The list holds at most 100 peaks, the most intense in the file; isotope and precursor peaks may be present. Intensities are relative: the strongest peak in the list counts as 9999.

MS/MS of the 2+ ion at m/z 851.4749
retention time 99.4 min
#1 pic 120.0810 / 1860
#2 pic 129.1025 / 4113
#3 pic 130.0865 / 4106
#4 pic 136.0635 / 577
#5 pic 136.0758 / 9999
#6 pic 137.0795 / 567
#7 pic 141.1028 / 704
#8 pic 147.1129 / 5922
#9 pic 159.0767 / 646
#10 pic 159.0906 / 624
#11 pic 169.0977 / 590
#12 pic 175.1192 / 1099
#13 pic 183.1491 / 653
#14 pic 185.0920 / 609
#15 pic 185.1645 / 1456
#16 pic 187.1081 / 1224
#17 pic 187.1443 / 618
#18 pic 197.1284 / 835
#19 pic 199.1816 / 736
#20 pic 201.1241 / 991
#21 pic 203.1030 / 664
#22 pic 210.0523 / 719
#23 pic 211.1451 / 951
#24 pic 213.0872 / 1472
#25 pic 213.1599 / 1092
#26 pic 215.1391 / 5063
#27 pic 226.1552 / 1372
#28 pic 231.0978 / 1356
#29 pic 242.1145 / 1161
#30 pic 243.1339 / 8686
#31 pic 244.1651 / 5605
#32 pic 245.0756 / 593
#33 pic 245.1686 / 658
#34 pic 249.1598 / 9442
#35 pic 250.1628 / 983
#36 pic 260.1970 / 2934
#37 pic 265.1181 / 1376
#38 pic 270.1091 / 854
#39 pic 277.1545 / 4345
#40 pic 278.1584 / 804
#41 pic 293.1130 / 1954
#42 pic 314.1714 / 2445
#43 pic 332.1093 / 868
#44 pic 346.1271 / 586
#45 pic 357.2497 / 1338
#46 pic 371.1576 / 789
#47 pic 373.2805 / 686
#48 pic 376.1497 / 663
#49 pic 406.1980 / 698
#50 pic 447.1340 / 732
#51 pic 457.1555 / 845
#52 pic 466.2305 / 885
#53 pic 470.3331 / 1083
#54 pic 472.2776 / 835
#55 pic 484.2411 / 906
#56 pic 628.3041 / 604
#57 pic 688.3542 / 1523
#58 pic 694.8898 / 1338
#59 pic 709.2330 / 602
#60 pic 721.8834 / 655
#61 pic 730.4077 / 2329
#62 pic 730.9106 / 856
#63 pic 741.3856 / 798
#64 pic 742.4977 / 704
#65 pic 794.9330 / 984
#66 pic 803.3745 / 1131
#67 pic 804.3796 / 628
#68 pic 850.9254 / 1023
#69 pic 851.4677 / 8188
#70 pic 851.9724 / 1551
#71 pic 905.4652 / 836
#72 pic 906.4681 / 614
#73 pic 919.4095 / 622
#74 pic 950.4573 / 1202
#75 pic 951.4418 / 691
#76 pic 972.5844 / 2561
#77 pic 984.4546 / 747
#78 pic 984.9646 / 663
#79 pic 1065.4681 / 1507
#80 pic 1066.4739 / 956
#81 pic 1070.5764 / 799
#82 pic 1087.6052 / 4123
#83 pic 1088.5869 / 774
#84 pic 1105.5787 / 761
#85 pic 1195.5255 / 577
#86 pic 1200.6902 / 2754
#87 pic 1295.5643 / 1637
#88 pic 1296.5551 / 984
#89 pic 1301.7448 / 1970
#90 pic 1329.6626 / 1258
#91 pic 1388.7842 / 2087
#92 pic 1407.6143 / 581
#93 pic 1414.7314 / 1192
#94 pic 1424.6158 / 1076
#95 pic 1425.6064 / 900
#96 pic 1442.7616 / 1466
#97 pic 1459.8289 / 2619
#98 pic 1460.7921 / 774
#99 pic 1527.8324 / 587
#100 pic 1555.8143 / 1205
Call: LEASTIDTERVNLLK
Certainty: firm
Mods: none
Elemental formula: C73H128N20O26
Precursor mass error: +2.6 ppm
Share of listed intensity explained: 45%
Cleavages seen: 11 of 14
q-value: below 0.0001
Protein: Cytochrome b-c1 complex subunit 1, mitochondrial (ucr-1, P98080)
Neutral mass: 1700.935 Da
Order not fixed by the main ion series: T8-E9, R10-N12
Assignments: 243.1339: b2 | 851.4677: precursor++ | 147.1129: y1 | 215.1391: a2 | 1087.6052: y9 | 129.1025: y1-H2O | 130.0865: y1-NH3 | 260.1970: y2 | 1200.6902: y10 | 1459.8289: y13 | 972.5844: y8 | 314.1714: b3 | 730.4077: y13++ | 1388.7842: y12 | 1301.7448: y11 | 851.9724: precursor++ isotope | 1442.7616: b13 | 694.8898: y12++ | 1329.6626: b12 | 1555.8143: b14 | 794.9330: y14++ | 484.2411: b5-H2O | 730.9106: y13++ isotope | 1070.5764: y9-NH3 | 742.4977: y6 | 373.2805: y3 | 721.8834: b13++ | 1527.8324: a14 | 346.1271: int. DTE
Likely interfering peptide: IYETEDFDSEDLPK, charge 2, m/z 850.88; its peaks: 244.1651: y2 | 277.1545: b2 | 357.2497: y3 | 406.1980: b3 | 472.2776: y4 | 688.3542: y6 | 803.3745: y7 | 1065.4681: y9 | 1295.5643: y11 | 1424.6158: y12

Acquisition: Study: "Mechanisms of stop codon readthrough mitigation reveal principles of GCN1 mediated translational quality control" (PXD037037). Organisms in this study: Caenorhabditis elegans and Homo sapiens. Proteolytic enzyme: trypsin. Fragmentation was carried out by HCD, with Q Exactive HF as the instrument.